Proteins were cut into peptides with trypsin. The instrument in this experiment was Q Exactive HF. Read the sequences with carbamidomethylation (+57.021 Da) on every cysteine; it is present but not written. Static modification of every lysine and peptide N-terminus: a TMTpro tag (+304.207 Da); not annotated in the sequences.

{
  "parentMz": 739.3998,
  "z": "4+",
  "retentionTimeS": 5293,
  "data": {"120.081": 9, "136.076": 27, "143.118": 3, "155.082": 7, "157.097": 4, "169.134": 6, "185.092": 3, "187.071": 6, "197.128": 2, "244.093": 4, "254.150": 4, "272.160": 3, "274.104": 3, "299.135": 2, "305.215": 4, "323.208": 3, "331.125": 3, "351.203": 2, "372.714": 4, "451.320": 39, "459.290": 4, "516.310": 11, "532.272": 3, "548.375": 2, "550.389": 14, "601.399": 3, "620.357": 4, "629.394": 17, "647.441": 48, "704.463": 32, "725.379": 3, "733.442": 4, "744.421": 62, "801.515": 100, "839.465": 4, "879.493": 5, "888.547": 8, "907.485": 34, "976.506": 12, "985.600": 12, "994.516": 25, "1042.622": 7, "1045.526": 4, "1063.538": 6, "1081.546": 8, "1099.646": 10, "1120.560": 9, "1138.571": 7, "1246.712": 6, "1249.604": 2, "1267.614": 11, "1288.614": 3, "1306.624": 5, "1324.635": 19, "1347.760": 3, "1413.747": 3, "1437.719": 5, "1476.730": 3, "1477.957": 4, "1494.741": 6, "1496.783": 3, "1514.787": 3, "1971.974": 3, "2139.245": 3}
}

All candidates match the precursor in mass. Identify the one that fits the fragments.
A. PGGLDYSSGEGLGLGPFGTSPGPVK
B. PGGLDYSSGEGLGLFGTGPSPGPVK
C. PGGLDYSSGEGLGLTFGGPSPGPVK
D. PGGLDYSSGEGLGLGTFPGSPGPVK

The answer is C. Matched b and y ions by option: 19 for A, 21 for B, 23 for C and 20 for D.

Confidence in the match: very strong
What each peak is: 120.081 (F immonium), 136.076 (Y immonium), 155.082 (int GP), 157.097 (int PS-CO), 169.134 (int PV-CO), 185.092 (int PS), 187.071 (int GE), 197.128 (int PV), 244.093 (int GEG), 254.150 (int GPV), 272.160 (int GLT), 274.104 (int SGE), 299.135 (int GGPS), 305.215 (tag ion), 331.125 (int SGEG), 351.203 (int PGPV), 451.320 (y1), 459.290 (b2), 516.310 (b3), 550.389 (y2), 601.399 (a4), 629.394 (b4), 647.441 (y3), 704.463 (y4), 744.421 (b5), 801.515 (y5), 879.493 (a6), 888.547 (y6), 907.485 (b6), 976.506 (b7-H2O), 985.600 (y7), 994.516 (b7), 1042.622 (y8), 1063.538 (b8-H2O), 1081.546 (b8), 1099.646 (y9), 1120.560 (b9-H2O), 1138.571 (b9), 1246.712 (y10), 1249.604 (b10-H2O), 1267.614 (b10), 1306.624 (b11-H2O), 1324.635 (b11), 1347.760 (y11), 1437.719 (b12), 1476.730 (b13-H2O), 1494.741 (b13)